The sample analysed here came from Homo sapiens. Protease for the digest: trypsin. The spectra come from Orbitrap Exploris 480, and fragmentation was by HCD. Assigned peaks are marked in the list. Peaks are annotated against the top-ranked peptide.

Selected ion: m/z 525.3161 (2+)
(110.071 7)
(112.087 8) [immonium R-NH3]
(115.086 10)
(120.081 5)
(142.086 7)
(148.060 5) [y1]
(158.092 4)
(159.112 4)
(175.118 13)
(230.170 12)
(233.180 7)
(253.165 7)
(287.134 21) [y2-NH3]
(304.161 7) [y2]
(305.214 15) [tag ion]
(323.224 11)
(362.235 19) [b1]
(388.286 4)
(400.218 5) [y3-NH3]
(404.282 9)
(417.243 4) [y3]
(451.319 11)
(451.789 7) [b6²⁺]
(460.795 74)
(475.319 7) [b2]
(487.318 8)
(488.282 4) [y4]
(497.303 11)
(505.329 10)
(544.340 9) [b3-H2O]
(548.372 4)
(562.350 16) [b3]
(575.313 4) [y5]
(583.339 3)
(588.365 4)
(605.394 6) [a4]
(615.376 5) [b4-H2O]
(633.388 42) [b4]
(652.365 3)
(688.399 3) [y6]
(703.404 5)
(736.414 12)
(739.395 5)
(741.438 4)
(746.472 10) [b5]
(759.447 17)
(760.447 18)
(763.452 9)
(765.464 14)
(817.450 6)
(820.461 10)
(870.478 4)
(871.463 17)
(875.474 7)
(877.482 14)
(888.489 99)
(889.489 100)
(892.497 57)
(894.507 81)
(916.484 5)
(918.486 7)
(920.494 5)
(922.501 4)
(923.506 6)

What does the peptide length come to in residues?
Residue count: 7.

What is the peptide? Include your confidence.
(tmtpro)-GLSAIRE
How sure: 99%
Close rivals: nothing close

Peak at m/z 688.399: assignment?
m/z 688.399 represents y6, namely the last 6 residues (LSAIRE), charge 1+.

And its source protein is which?
Apolipoprotein E (APOE, P02649), residues 191 to 197.

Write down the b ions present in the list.
b1, b2, b3, b4, b5 and b6.

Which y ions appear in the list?
y1, y2, y3, y4, y5 and y6.